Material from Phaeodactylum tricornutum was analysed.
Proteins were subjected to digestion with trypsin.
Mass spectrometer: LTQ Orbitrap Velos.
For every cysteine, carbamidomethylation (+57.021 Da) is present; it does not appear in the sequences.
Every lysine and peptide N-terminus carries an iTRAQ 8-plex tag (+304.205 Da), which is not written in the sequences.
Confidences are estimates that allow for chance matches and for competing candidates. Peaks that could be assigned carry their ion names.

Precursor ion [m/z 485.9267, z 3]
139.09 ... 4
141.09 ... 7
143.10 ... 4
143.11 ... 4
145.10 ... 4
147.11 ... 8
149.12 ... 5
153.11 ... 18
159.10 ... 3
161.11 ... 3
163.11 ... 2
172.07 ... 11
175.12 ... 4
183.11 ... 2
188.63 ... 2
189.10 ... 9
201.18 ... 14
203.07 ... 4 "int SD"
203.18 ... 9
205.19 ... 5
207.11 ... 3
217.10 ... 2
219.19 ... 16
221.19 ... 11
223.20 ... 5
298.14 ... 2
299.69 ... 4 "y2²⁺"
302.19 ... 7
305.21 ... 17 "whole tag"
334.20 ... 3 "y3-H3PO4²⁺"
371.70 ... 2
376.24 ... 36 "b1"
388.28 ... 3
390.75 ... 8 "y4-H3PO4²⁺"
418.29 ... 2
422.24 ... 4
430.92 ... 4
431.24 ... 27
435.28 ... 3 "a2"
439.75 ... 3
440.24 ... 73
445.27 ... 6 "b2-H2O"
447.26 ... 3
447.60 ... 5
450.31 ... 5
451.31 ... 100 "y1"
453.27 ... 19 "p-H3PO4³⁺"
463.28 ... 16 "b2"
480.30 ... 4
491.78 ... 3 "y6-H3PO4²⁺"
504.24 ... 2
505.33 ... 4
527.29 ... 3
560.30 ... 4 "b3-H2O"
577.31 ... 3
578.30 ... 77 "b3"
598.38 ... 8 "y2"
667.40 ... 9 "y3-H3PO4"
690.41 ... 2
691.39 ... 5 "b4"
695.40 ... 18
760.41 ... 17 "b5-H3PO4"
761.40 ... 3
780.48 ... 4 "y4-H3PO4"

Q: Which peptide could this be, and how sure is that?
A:
  ASDLS[Phospho]FK: confident

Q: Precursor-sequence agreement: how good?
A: Taking 485.9283 as the calculated m/z, the error equals -3.4 ppm.

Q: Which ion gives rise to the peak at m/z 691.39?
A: That's b4 at m/z 691.39, in other words the first 4 residues (ASDL), charge 1+.

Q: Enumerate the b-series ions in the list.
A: b1, b2, b3 and b4.

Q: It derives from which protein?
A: Cytochrome b-c1 complex subunit 7 (PHATRDRAFT_46133, B7G063), residues 66 to 72.